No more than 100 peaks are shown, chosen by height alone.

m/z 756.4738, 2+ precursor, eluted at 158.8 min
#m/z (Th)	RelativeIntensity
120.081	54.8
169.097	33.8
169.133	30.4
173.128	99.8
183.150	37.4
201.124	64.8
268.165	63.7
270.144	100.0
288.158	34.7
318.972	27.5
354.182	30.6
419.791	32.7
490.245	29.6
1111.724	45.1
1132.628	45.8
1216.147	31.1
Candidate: SLSIPAVLVSTAIIK [60%]
Measured neutral mass: 1510.933 Da
Fragment matches: [(1111.724, "y11"), (201.124, "b2"), (288.158, "b3"), (270.144, "b3-H2O"), (173.128, "a2"), (169.097, "internal PA"), (268.165, "internal PAV")]

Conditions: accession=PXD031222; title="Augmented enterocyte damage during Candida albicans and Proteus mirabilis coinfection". Species in the dataset: Candida albicans and Proteus mirabilis HI4320. Conditions of this sample: strain: HI4320; medium: KBM cell culture medium; treatment: none (unconditioned medium); time: 5 h. Proteins were digested with trypsin. Spectra were acquired on Q Exactive HF.